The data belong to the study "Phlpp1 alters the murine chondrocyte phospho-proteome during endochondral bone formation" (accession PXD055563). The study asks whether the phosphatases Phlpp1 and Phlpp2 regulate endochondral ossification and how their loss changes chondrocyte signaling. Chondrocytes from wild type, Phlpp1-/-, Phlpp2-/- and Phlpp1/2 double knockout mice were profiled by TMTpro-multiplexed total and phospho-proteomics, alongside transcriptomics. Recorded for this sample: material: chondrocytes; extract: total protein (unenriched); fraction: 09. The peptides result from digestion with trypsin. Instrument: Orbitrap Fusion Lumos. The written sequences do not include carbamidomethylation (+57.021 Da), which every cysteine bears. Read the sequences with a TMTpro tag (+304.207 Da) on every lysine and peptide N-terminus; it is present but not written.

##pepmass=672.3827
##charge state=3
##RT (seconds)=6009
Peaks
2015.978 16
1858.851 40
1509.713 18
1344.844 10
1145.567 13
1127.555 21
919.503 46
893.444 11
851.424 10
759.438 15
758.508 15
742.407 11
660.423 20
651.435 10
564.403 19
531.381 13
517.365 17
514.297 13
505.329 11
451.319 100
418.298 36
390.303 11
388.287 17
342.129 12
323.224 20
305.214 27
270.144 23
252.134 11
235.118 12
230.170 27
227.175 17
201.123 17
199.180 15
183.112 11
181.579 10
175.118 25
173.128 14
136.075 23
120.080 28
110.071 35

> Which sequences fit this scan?
LLESGDLSMNSIK - 0.99

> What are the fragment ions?
305.214 cleaved tag, 390.303 a(1), 418.298 b(1), 451.319 y(1), 531.381 b(2), 564.403 y(2), 651.435 y(3), 660.423 b(3), 919.503 b(6)

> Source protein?
AP-3 complex subunit delta-1 (Ap3d1, O54774), residues 1107 to 1119.

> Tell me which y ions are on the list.
y1, y2 and y3.

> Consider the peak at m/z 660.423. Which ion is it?
m/z 660.423 represents b(3), namely the first 3 residues (LLE), charge 1+.